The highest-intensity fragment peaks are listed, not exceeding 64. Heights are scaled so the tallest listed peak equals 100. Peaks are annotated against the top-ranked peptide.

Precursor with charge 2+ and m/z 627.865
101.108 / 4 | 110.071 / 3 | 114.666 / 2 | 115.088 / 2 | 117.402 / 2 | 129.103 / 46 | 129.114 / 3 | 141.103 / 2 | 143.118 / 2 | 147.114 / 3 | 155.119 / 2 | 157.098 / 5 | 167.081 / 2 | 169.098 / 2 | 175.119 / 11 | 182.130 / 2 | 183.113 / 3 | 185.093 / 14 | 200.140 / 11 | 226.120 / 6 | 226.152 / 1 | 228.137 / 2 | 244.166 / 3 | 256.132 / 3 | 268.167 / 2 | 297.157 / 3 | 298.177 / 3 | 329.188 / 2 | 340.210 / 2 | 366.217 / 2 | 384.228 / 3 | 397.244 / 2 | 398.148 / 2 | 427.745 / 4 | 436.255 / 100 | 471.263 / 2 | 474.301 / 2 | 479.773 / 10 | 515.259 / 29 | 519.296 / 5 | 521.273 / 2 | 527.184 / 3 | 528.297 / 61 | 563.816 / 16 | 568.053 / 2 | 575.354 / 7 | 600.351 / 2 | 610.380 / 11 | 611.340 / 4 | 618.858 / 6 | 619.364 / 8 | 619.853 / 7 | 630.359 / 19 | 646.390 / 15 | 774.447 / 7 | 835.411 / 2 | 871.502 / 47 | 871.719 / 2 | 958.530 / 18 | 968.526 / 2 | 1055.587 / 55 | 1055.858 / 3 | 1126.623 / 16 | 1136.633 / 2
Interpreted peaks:
175.119  y1
474.301  y4
575.354  y5
646.390  y6
774.447  y7
871.502  y8
436.255  y8²⁺
958.530  y9
479.773  y9²⁺
1055.587  y10
528.297  y10²⁺
1126.623  y11
563.816  y11²⁺
200.140  b2
384.228  b4
427.745  y8-NH3²⁺
471.263  y9-NH3²⁺
519.296  y10-H2O²⁺
182.130  b2-H2O
183.113  b2-NH3
366.217  b4-H2O
101.108  a1
618.858  parent-H2O²⁺
141.103  AP-CO internal
157.098  PS-CO internal
167.081  PS-H2O internal
169.098  AP internal
185.093  PS internal
226.120  PQ internal
256.132  APS internal
297.157  PQA internal
129.114  imm. R
619.364  parent-H2O²⁺ iso1
Potential peptides:
1. KAPSPQATSIVR (confidence 0.99)
Molecular formula: C54H95N17O17 | Monoisotopic mass: 1253.7092 Da | Matched intensity: 73% | Cleavages seen: 9 of 11 | Protein match: ATP/GTP-binding site motif A (P-loop):Small GTP-binding protein domain (MMP0901, Q6LYT6) | Organism: Methanococcus maripaludis | Order not shown by the fragments: S9-V11

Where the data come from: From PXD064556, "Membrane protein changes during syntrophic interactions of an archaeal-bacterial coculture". The study covers Nitratidesulfovibrio vulgaris str. Hildenborough and Methanococcus maripaludis S2. Sample conditions: treatment: monoculture; material: whole cells; medium: CCMA medium, anaerobic, 37 °C; time: stationary phase. Protease: trypsin. Peptides were fragmented with HCD and the spectra were recorded on Orbitrap Exploris 480.